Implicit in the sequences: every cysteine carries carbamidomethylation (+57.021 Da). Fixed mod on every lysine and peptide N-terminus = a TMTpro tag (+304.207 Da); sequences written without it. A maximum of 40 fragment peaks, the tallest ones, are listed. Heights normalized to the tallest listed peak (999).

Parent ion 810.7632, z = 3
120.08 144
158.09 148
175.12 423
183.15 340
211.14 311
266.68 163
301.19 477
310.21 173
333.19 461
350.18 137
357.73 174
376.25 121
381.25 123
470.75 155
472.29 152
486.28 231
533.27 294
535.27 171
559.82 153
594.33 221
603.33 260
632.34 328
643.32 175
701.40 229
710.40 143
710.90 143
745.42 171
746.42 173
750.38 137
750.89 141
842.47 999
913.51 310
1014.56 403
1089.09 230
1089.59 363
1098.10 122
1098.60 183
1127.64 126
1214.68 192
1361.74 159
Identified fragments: 175.12 [y1+ +R], 333.19 [y3+ +SA], 533.27 [y5+ +AE], 632.34 [y6+ +V], 745.42 [y7+ +L], 842.47 [y8+ +P], 913.51 [y9+ +A], 1014.56 [y10+ +T], 1127.64 [y11+ +L], 1214.68 [y12+ +S], 1361.74 [y13+ +F], 376.25 [b1+ +A], 266.68 [b2++ +R], 350.18 [b3++ +S[Phospho]], 470.75 [b5++ +IQ], 535.27 [b6++ +E], 158.09 [y1-NH3+], 301.19 [b3-H3PO4++], 357.73 [b4-H3PO4++], 486.28 [b6-H3PO4++], 559.82 [b7-H3PO4++], 603.33 [b8-H3PO4++], 643.32 [b8-H2O++], 710.40 [b10-H3PO4++], 750.38 [b10-H2O++], 183.15 [internal PL-CO], 211.14 [internal PL], 310.21 [internal PLV], 381.25 [internal APLV], 120.08 [Imm-F], 710.90 [b10-H3PO4++ 13C], 750.89 [b10-H2O++ 13C]
Hits:
1. ARS[Phospho]IQEFSLTAPLVAESAR (near certain)
Explained intensity: 82%
Backbone bonds with an ion: 15 of 18
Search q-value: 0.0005
Source protein: Platelet glycoprotein Ib beta chain (Gp1bb, P56400)
Protein positions: 184-202
Observed mass: 2429.268 Da
Order not fixed by the main ion series: I4-Q5, A15-E16, S17-A18

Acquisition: Sample: Mus musculus. Recorded for this sample: run type: fraction series; material: leukemia cells from xenograft; health: CRLF2-rearranged Ph-like B-cell acute lymphoblastic leukemia; treatment: ruxolitinib in vivo; extract: TiO2 phosphopeptide enrichment; mixed channels: ruxolitinib 0, 3, 7, 28, 56 days in two xenograft models; fraction: 8. Enzymatic digestion was performed using trypsin. Acquisition: HCD on Q Exactive HF.